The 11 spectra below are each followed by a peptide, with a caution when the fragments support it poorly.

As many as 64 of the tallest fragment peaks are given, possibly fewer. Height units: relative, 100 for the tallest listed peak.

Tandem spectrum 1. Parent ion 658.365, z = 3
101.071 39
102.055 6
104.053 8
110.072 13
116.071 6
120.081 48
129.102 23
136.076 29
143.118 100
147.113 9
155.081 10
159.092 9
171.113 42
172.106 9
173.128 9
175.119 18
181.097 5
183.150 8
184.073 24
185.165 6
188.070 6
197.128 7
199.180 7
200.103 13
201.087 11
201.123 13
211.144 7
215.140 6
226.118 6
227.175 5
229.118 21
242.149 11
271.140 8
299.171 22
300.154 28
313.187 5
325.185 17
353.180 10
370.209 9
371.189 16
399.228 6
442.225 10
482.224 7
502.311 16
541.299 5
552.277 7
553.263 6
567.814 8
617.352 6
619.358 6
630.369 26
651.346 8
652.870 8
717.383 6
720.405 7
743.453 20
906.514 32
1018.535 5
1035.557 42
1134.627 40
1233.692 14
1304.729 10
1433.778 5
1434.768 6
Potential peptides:
- GIQAAVEAVVEYLQANK[Methyl]R: 0.85
- other: 0.15
Bond coverage: 13 of 17 | Protein match: Heat shock protein 60 (hsp60, Q1K566) | Taxon: Neurospora crassa
Explained peaks:
101.071	imm(Q)
102.055	imm(E)
136.076	imm(Y)
143.118	a2
171.113	b2
175.119	y1
200.103	internal QA
201.087	internal EA
201.123	internal VE-CO
229.118	internal VE
242.149	internal IQ
271.140	internal QAA
299.171	b3
300.154	internal AVE
313.187	internal IQA
353.180	b4-NH3
370.209	b4
502.311	y4
567.814	y9++
617.352	y10++
630.369	y5
651.346	b7-H2O
652.870	y11++
743.453	y6
906.514	y7
1018.535	y8-NH3
1035.557	y8
1134.627	y9
1233.692	y10
1304.729	y11
1433.778	y12

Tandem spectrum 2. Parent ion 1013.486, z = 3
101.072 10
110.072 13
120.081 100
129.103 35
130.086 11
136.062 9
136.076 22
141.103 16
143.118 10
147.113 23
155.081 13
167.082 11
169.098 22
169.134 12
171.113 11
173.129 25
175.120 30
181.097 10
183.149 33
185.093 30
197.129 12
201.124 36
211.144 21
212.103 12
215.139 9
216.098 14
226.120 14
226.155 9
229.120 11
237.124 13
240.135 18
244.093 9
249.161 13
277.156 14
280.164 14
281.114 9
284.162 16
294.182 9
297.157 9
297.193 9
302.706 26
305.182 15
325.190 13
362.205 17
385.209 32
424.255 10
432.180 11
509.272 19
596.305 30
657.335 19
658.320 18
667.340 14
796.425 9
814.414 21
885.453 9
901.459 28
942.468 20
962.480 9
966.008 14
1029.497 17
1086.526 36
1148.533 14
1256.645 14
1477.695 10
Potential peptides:
- SITTPGGLVS[Phospho]PTAGASSAFGLGSGAFASFGSAK: 0.60
- SITT[Phospho]PGGLVSPTAGASSAFGLGSGAFASFGSAK: 0.10
- SIT[Phospho]TPGGLVSPTAGASSAFGLGSGAFASFGSAK: 0.10
- other: 0.20
Localization is not certain.
Explained peaks, taking the likeliest candidate:
120.081	imm(F)
129.103	y1-H2O
130.086	y1-NH3
143.118	internal GL-CO
147.113	y1
155.081	internal PG
171.113	internal GL
173.129	a2
197.129	internal IT-H2O
201.124	b2
212.103	internal PGG
215.139	internal IT
216.098	internal GAS
284.162	b3-H2O
305.182	y3
325.190	internal PGGL
362.205	y4
385.209	b4-H2O
424.255	internal PGGLV
509.272	y5
596.305	y6
667.340	y7
814.414	y8
885.453	y9
942.468	y10
1029.497	y11
1086.526	y12
1256.645	y14
1477.695	b16

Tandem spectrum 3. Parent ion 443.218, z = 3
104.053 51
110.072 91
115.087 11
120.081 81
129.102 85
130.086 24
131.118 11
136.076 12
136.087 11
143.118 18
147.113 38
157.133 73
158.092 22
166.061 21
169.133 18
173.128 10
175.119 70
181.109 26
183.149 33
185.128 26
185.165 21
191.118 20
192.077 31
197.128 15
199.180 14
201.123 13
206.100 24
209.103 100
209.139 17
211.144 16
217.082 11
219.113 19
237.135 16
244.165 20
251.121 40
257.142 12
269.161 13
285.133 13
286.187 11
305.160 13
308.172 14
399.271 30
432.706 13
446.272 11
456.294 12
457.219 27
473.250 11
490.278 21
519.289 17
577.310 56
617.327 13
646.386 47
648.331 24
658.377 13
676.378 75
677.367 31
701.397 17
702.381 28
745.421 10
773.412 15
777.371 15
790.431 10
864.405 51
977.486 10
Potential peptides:
- MFALSEESKER as its M+1 isotope: 0.99
Bond coverage: 6 of 10 | Protein match: TOM7 (tom7, V5ILY4) | Taxon: Neurospora crassa
Explained peaks:
104.053	imm(M)
120.081	imm(F)
158.092	y1-NH3
175.119	y1
251.121	a2
432.706	y7++
519.289	y4
648.331	y5
777.371	y6
864.405	y7
977.486	y8

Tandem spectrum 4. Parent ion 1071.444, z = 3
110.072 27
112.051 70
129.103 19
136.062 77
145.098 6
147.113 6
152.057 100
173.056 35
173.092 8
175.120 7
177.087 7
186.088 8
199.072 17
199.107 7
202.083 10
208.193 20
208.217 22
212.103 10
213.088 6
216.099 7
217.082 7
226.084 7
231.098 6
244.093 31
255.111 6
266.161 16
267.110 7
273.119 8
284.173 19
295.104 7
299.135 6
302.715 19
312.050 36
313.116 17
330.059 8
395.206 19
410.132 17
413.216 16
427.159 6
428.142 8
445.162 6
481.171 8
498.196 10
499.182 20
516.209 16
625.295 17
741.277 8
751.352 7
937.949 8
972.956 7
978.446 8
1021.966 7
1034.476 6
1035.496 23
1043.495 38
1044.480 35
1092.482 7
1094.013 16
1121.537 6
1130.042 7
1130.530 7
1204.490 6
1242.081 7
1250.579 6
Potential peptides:
- DGASNAGNAATPNGSQTGIS[Phospho]RPPSMS[Phospho]PDEHK as its M+1 isotope: 0.25
- DGASNAGNAATPNGS[Phospho]QTGISRPPSMS[Phospho]PDEHK as its M+1 isotope: 0.20
- DGASNAGNAATPNGSQTGISRPPS[Phospho]MS[Phospho]PDEHK as its M+1 isotope: 0.15
- DGASNAGNAATPNGSQT[Phospho]GISRPPSMS[Phospho]PDEHK as its M+1 isotope: 0.10
- other: 0.30
Localization is not certain.
Explained peaks, taking the likeliest candidate:
110.072	imm(H)
129.103	y1-H2O
147.113	y1
173.056	b2
216.099	a3
226.084	b3-H2O
244.093	b3
255.111	internal ASN-H2O
266.161	y2-H2O
273.119	internal ASN
284.173	y2
313.116	b4-H2O
395.206	y3-H2O
413.216	y3
427.159	b5-H2O
428.142	b5-NH3
445.162	b5
498.196	b6-H2O
499.182	b6-NH3
516.209	b6
625.295	y5
741.277	b9-NH3
1092.482	b23-H2O++
1204.490	y10

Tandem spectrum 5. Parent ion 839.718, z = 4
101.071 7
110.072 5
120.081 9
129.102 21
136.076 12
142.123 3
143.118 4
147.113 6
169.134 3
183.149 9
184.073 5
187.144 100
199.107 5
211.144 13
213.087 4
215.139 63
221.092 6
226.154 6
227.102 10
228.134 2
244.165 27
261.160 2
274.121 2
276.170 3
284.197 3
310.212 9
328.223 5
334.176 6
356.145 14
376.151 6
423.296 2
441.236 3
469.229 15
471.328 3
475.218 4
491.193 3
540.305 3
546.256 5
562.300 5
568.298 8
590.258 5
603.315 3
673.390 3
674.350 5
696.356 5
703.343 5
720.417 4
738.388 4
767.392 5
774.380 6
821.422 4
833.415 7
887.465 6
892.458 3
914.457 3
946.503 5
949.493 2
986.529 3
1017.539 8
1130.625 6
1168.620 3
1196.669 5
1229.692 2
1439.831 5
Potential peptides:
- TILPEELVQAFKPDYVAPLVLALC[Carbamidomethyl]SDKVPK as its M+2 isotope: 0.85
- other: 0.15
Bond coverage: 12 of 29 | Protein match: Peroxisomal hydratase-dehydrogenase-epimerase (fox-2, Q01373) | Taxon: Neurospora crassa
Explained peaks:
101.071	imm(Q)
120.081	imm(F)
129.102	y1-H2O
136.076	imm(Y)
147.113	y1
183.149	internal LP-CO
187.144	a2
199.107	internal PE-CO
211.144	internal LP
213.087	internal PD
215.139	b2
226.154	y2-H2O
227.102	internal PE
228.134	internal VQ
244.165	y2
274.121	internal LC[Carbamidomethyl]
276.170	internal FK
284.197	internal VLA
310.212	b3-H2O
328.223	b3
334.176	internal YVA
356.145	internal PEE
376.151	internal PDY
423.296	internal PLVL
469.229	internal LPEE
471.328	y4
475.218	internal PDYV
491.193	internal C[Carbamidomethyl]SDK
546.256	internal PDYVA
568.298	internal PEELV
673.390	y6
696.356	internal PEELVQ
720.417	y13++
833.415	y7
946.503	y8
949.493	b17-NH3++
1017.539	y9
1130.625	y10
1229.692	y11
1439.831	y13

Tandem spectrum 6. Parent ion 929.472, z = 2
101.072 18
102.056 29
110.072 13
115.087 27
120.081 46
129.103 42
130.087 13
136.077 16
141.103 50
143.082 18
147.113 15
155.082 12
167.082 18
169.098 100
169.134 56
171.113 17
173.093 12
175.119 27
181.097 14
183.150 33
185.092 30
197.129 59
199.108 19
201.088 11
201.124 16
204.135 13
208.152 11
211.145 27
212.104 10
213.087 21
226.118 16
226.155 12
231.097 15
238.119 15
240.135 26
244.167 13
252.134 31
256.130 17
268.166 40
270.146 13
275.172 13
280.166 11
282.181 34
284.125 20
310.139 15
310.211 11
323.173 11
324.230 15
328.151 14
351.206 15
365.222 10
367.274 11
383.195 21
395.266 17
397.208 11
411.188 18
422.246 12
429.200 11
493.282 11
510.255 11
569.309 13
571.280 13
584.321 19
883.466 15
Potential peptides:
- APIILQT[Phospho]SQGGAAFFAGK as its M+1 isotope: 0.45
- APIILQTS[Phospho]QGGAAFFAGK as its M+1 isotope: 0.35
- other: 0.20
Localization is not certain.
Protein match: Fructose-bisphosphate aldolase (fba, P53444) | Taxon: Neurospora crassa
Explained peaks, taking the likeliest candidate:
101.072	imm(Q)
120.081	imm(F)
129.103	y1-H2O
130.087	y1-NH3
141.103	a2
147.113	y1
169.098	b2
204.135	y2
275.172	y3
282.181	b3
324.230	internal PII
367.274	a4
395.266	b4
569.309	y5

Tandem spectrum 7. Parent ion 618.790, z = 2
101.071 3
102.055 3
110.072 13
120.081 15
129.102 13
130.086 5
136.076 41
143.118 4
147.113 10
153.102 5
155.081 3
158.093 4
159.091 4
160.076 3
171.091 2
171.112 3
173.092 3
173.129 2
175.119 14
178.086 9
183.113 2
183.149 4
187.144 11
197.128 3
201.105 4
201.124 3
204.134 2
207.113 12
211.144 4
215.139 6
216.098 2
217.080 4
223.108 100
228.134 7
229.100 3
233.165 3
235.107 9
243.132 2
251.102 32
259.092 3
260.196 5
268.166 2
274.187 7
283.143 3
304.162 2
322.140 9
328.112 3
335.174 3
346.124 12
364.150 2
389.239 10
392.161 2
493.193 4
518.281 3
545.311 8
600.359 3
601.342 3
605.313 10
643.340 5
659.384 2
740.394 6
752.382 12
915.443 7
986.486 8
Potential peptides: unidentified

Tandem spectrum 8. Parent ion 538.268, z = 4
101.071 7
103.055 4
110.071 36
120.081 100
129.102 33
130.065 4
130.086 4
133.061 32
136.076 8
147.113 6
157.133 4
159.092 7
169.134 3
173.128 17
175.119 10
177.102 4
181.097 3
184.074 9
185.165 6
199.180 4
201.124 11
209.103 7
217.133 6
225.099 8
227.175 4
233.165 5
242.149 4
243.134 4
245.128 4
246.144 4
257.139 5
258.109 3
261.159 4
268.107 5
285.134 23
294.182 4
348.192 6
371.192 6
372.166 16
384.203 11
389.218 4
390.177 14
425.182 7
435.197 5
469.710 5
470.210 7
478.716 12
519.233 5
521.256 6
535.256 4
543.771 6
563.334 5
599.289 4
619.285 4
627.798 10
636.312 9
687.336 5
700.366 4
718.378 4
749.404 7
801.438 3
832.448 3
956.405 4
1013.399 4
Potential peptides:
- KITDNC[Carbamidomethyl]HSLQGFLVFHSF: 0.90
Bond coverage: 8 of 17 | Protein match: Tubulin alpha-A chain (tba-1, P38668) | Taxon: Neurospora crassa
Explained peaks:
101.071	imm(Q)
110.071	imm(H)
120.081	imm(F)
173.128	internal SL-CO
201.124	internal SL
225.099	internal HS
233.165	internal FL-CO
242.149	internal LQ
257.139	internal FH-CO
261.159	internal FL
285.134	internal FH
372.166	y3-H2O
384.203	internal VFH
390.177	y3
435.197	b7++
469.710	b8-H2O++
470.210	b8-NH3++
478.716	b8++
519.233	y4-H2O
535.256	b9++
599.289	b10++
619.285	b11-NH3++
627.798	b11++
636.312	y5
749.404	y6

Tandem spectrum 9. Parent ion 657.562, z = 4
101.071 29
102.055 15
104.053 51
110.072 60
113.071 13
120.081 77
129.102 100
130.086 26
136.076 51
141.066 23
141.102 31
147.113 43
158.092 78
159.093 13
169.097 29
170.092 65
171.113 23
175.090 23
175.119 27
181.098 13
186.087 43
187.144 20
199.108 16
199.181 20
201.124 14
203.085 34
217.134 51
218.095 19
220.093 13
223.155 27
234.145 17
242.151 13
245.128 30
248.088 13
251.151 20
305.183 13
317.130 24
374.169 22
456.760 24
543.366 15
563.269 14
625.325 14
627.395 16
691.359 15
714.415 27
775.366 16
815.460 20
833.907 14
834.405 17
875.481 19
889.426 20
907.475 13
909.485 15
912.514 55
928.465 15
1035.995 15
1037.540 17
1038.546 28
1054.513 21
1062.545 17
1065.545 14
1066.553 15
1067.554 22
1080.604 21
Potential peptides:
- NAMAAPFEQAYQEHYALKEEASK as its M+1 isotope: 0.98
Bond coverage: 11 of 22 | Protein match: Arp2/3 complex 34 kDa subunit (NCU03050, V5IQ94) | Taxon: Neurospora crassa
Explained peaks:
101.071	imm(Q)
102.055	imm(E)
104.053	imm(M)
110.072	imm(H)
120.081	imm(F)
129.102	y1-H2O
130.086	y1-NH3
136.076	imm(Y)
147.113	y1
158.092	a2
186.087	b2
234.145	y2
305.183	y3
317.130	b3
374.169	internal PFE
563.269	y5
691.359	y6
833.907	y14++
834.405	y14++ M+1
875.481	y8
889.426	y15-NH3++
1035.995	y17++
1038.546	y9

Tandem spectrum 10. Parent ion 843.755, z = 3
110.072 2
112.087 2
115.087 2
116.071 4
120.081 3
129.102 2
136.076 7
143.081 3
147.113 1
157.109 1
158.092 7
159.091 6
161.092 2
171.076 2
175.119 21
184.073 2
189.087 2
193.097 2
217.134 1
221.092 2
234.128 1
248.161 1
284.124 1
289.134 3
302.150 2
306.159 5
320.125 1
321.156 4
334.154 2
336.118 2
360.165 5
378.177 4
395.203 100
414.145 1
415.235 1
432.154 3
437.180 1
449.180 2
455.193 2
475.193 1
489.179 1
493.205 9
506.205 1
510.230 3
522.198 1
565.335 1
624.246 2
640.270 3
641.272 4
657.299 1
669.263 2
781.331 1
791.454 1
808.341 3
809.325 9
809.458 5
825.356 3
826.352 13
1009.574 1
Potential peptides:
- STDDEC[Carbamidomethyl]SIVHYLVSIPFGIFTK as its M+1 isotope: 0.90
Bond coverage: 6 of 21 | Protein match: 1-phosphatidylinositol 4-kinase (stt4, Q7SCR6) | Taxon: Neurospora crassa
Explained peaks:
110.072	imm(H)
116.071	y2-NH3++
120.081	imm(F)
129.102	y1-H2O
136.076	imm(Y)
147.113	y1
161.092	a2
171.076	b2-H2O
189.087	b2
248.161	y2
565.335	y5
791.454	y7-H2O
809.458	y7
1009.574	y9

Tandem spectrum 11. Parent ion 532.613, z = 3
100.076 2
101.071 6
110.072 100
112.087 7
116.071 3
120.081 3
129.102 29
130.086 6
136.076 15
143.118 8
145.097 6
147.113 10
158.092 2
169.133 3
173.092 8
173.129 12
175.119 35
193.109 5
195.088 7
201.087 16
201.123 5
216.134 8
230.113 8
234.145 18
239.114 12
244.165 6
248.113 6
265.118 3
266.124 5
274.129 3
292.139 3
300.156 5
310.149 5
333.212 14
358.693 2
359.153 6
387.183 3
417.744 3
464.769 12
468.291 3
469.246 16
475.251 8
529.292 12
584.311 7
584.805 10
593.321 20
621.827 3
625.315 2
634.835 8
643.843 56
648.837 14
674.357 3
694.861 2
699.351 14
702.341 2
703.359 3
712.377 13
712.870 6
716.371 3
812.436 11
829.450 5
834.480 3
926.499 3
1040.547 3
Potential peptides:
- ATHTQEVLGE[Methyl]QGRR: 0.45
- ATHTQEVLGEQGR[Methyl]R: 0.40
- other: 0.15
Localization is not certain.
Protein match: 40S ribosomal protein S3 (crp-10, Q7RV52) | Taxon: Neurospora crassa
Explained peaks, taking the likeliest candidate:
101.071	imm(Q)
110.072	imm(H)
112.087	imm(R-NH3)
145.097	a2
158.092	y1-NH3
173.092	b2
175.119	y1
201.087	internal GE[Methyl]
230.113	internal TQ
239.114	internal TH
292.139	b3-H2O
310.149	b3
358.693	y6++
359.153	internal TQE
464.769	y8++
469.246	b9++
475.251	y12+++
529.292	y9++
584.311	y10-H2O++
584.805	y10-NH3++
593.321	y10++
634.835	y11-H2O++
643.843	y11++
699.351	y6-NH3
703.359	y12-H2O++
712.377	y12++
716.371	y6
812.436	y7-NH3
829.450	y7
1040.547	y9-NH3

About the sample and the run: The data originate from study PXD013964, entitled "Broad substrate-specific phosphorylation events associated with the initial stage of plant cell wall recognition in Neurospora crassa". This one is from Neurospora crassa. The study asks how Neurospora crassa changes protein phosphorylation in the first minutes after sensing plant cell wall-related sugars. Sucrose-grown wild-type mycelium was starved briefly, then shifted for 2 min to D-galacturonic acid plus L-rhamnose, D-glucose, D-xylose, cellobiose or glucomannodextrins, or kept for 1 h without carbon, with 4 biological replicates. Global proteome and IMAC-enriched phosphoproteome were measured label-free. Protease: trypsin. Which instrument? Q Exactive.